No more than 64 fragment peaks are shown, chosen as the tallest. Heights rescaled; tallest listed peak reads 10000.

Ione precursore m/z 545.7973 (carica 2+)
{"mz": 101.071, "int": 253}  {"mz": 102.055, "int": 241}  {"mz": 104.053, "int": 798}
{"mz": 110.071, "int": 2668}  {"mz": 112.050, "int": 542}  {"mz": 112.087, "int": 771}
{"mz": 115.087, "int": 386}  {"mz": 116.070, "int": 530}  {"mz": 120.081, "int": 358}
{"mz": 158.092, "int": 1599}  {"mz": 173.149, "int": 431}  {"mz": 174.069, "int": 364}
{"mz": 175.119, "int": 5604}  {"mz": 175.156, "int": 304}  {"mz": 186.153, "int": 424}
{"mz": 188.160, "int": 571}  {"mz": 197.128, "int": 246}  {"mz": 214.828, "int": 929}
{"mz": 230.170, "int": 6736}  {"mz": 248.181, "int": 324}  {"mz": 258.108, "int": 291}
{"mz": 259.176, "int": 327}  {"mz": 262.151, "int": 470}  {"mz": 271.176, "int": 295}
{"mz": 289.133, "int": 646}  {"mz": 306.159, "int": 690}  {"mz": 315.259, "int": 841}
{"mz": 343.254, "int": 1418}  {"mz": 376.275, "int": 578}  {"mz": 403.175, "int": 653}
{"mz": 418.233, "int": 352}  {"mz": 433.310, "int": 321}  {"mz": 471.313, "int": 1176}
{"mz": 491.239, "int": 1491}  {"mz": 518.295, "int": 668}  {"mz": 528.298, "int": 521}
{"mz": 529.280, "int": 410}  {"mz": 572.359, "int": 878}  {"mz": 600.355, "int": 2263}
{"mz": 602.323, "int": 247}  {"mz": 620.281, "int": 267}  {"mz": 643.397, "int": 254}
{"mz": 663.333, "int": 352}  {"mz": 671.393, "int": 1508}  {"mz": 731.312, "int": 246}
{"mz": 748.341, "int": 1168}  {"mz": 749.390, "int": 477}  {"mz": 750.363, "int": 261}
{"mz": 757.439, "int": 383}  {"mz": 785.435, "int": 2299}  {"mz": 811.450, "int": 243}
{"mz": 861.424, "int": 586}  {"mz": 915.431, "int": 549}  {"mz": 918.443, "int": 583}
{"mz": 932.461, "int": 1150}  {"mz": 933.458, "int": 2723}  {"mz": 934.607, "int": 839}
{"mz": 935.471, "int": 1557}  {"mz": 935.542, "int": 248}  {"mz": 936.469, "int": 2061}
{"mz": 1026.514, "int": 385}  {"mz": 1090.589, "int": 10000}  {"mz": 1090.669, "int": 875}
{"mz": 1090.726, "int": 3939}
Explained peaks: 175.119 [y1] | 306.159 [y2] | 491.239 [y4] | 620.281 [y5] | 748.341 [y6] | 343.254 [b1] | 471.313 [b2] | 600.355 [b3] | 671.393 [b4] | 785.435 [b5] | 158.092 [y1-NH3] | 289.133 [y2-NH3] | 403.175 [y3-NH3] | 731.312 [y6-NH3] | 315.259 [a1] | 572.359 [a3] | 643.397 [a4] | 757.439 [a5] | 1090.589 [p] | 101.071 [immonium Q] | 102.055 [immonium E] | 104.053 [immonium M] | 112.087 [immonium R-NH3] | 230.170 [whole tag]
Sequences that fit:
- [+229.1629]-LQEANMR (prob. 99%)
Formula: C42[13C]4H80N13[15N]O14S | Cleavages seen: 6 of 6 | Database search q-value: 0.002 | Species: Homo sapiens | Measured neutral mass: 1089.580 Da | Stretches of unproven order: none

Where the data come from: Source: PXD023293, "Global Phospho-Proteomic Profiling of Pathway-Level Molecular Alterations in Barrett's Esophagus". Sample from Homo sapiens. Sample conditions: material: esophageal biopsy; multiplexed: Barrett's esophagus, paired adjacent normal and non-Barrett's control biopsies. Proteins were proteolysed with trypsin. The instrument was Q Exactive HF-X. Note that fragments of known charge are reported as if singly charged.